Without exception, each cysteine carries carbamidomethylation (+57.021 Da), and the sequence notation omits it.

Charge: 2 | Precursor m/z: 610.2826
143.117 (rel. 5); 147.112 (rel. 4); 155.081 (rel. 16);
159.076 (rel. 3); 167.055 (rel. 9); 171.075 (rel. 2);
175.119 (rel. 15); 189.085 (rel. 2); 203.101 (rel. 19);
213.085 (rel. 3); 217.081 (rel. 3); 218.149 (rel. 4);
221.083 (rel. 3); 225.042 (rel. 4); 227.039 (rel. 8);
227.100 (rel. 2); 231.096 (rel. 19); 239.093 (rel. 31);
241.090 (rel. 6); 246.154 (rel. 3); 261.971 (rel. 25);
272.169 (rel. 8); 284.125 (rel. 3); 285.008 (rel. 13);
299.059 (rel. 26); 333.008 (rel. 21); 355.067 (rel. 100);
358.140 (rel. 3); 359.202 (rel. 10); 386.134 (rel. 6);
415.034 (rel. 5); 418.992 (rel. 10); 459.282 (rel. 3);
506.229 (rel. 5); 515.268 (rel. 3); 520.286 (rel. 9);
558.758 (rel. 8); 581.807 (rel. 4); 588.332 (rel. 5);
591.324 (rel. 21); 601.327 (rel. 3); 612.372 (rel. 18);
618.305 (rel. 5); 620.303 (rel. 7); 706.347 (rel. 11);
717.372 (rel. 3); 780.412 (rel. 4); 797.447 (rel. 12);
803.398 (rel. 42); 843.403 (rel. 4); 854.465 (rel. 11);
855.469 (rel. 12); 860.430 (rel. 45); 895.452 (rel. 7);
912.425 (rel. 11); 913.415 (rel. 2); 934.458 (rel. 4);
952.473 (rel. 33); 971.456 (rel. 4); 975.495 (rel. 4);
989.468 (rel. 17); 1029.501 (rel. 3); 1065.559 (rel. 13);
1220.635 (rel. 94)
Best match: TEEGPDATFPR
Probability correct: 99%
Modified residues: none
Calculated mass: 1218.5517 Da
Matched intensity: 27%
Bonds covered: 8 of 10
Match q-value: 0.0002
Protein match: Isoform 2C2A of Collagen alpha-2(VI) chain (COL6A2, P12110-2)
Taxon: Homo sapiens
Precursor neutral mass: 1218.551 Da
Residues whose order the peaks leave open: T1-E2, T8-F9
Peaks accounted for: 860.43 y8, 803.40 y7, 591.32 y5, 231.10 b2, 203.10 a2, 989.47 y9, 175.12 y1, 706.35 y6, 520.29 y4, 272.17 y2, 971.46 y9-H2O, 843.40 y8-NH3, 284.13 internal-EGP, 213.09 b2-H2O

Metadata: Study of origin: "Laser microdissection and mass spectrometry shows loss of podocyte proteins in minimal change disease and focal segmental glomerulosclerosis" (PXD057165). Species of origin: Homo sapiens. Sample conditions: material: kidney glomeruli (laser-microdissected, FFPE biopsy); clinical group: control (time zero kidney transplant). enzyme=trypsin. Instrument | Q Exactive.